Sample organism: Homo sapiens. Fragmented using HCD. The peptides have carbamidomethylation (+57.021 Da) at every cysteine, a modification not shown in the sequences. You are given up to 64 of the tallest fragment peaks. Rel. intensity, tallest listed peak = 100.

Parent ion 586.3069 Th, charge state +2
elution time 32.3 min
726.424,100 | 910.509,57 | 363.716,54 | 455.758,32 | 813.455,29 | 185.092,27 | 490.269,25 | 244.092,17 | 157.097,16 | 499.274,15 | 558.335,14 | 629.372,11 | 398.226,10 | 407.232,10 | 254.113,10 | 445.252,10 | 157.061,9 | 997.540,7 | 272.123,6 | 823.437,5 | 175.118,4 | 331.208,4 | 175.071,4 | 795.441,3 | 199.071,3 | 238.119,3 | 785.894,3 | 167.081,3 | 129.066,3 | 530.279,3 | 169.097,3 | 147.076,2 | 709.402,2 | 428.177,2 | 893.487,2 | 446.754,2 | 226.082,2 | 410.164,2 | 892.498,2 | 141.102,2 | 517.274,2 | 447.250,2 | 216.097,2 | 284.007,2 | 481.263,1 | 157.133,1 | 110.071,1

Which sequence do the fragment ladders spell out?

Precursor at m/z 586.3069 and 2+, hence neutral mass 1170.599 Da.

Stepping through the y ions from the C-terminus, beginning from water plus a proton (19.018):
y1 175.118: +156.100 = R
y 331.208: +156.090 = a gap that may be R, or G + V (this step gives no order)
y 445.252: +114.044 = N
y 558.335: +113.083 = L/I
y 629.372: +71.037 = A
y 726.424: +97.052 = P
y 813.455: +87.031 = S
y 910.509: +97.054 = P
y 997.540: +87.031 = S
MH+ exceeds the last y ion by 174.07, corresponding to perhaps S + S

Together the steps give (174.07 Da)SPSPALN(156.090 Da)R, with each open stretch written as its mass. Read L as L or I.

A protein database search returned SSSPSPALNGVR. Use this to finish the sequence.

174.07 Da is SS, whose residues add up to 174.064.
156.090 Da is GV, whose residues add up to 156.090.
Calculated mass 1170.599 Da; observed 1170.599 Da.

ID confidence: 99%
Ion assignments: y1 175.118, y3 331.208, y4 445.252, y5 558.335, y6 629.372, y7 726.424, y7++ 363.716, y8 813.455, y8++ 407.232, y9 910.509, y9++ 455.758, y10 997.540, y10++ 499.274, b2 175.071, y7-NH3 709.402, y8-H2O 795.441, y8-H2O++ 398.226, y9-H2O 892.498, y9-NH3 893.487, y9-H2O++ 446.754, y9-NH3++ 447.250, y10-H2O++ 490.269, b2-H2O 157.061, b3-H2O 244.092, b5-H2O 428.177, a2 147.076, internal PA-CO 141.102, internal GV 157.097, internal SP-H2O 167.081, internal PA 169.097, internal SP 185.092, internal SSP-H2O 254.113, internal SSP 272.123